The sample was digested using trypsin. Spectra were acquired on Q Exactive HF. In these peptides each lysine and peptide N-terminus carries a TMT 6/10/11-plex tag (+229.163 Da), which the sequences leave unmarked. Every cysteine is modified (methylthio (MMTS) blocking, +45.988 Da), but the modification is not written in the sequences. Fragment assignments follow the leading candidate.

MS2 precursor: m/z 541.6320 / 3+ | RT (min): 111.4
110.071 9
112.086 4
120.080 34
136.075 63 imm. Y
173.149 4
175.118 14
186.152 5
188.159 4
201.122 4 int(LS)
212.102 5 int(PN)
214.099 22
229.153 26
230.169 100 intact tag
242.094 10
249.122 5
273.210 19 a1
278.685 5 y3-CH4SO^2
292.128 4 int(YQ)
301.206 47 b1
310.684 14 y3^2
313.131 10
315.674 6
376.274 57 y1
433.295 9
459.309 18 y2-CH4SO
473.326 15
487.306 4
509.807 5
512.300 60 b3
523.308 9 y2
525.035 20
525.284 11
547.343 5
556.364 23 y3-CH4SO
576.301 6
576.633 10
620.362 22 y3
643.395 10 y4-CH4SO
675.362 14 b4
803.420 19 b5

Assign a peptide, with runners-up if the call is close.
APNYQLSPM[Oxidation]K [0.90]

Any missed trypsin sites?
Zero.

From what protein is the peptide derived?
Nibrin (Nbn, Q9JIL9, Rattus norvegicus), residues 427 to 436.